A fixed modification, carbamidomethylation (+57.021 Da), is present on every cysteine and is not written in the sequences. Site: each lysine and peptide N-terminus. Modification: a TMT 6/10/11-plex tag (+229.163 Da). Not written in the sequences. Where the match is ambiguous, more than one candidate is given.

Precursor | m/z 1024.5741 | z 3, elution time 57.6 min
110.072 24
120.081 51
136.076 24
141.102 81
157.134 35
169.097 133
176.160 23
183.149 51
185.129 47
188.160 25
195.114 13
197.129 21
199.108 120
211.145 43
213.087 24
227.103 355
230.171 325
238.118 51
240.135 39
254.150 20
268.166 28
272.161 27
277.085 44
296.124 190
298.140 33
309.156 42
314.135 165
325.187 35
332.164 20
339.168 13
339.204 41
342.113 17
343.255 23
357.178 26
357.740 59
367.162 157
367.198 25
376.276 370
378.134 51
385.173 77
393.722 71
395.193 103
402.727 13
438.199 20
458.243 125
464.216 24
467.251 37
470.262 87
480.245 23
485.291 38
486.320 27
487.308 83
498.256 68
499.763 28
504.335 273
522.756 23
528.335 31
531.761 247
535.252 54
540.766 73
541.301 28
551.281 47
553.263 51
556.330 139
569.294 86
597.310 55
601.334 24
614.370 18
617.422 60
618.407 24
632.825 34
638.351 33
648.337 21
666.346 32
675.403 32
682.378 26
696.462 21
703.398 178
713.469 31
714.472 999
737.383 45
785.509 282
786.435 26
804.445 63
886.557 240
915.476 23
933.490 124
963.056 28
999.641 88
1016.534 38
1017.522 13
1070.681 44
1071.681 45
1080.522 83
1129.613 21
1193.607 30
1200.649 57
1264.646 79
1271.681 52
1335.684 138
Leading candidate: GPTAFTEM[+15.9949]LAAPAPESALAITAPIQK with an M+1 precursor, 99%
Elemental formula: C133[13C]8H230N30[15N]2O41S
Theoretical neutral mass: 3069.6826 Da
Matched intensity: 76%
Cleavages seen: 17 of 25
Protein match: Nascent polypeptide-associated complex subunit alpha, muscle-specific form (Naca, P70670)
Taxon: Mus musculus
Neutral mass: 3070.700 Da (M+1 peak)
Residues whose order the peaks leave open: G1-T3, P12-L18
Assigned peaks:
immonium F	120.081
int(AP-CO)	141.102
int(LA-CO)	157.134
int(AP)	169.097
int(PI-CO)	183.149
int(LA)	185.129
int(PT)	199.108
int(PI)	211.145
int(PE)	227.103
tag ion	230.171
int(AAP)	240.135
int(SAL-H2O)	254.150
int(SAL)	272.161
int(EM[+15.9949])	277.085
int(PES-H2O)	296.124
int(APE)	298.140
int(PES)	314.135
int(M[+15.9949]LA)	332.164
int(PIQ)	339.204
y4²⁺	357.740
y1	376.276
int(TEM[+15.9949])	378.134
int(APES)	385.173
int(PAPE)	395.193
b3	485.291
y2-H2O	486.320
y2-NH3	487.308
int(PESAL)	498.256
y2	504.335
a4	528.335
int(PAPESA)	553.263
b4	556.330
int(PESALA)	569.294
y3	617.422
a5	675.403
y4-H2O	696.462
b5	703.398
y4	714.472
y5	785.509
b6-H2O	786.435
b6	804.445
y6	886.557
b7-H2O	915.476
b7	933.490
y7	999.641
y8	1070.681
y8+i	1071.681
b8	1080.522
b9-CH4SO	1129.613
b9	1193.607
b10-CH4SO	1200.649
b10	1264.646
b11-CH4SO	1271.681
b11	1335.684

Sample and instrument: Species of origin: Mus musculus. Experimental condition: strain: C57BL/6 background; material: tibialis anterior muscle; health: mixed: healthy and Duchenne muscular dystrophy models; multiplexed genotypes: wild type, mdx, mdx52 (3 mice each); fraction: IEF fraction 49. The digestion used trypsin. The mass spectrometer used was Q Exactive, with HCD as the fragmentation method.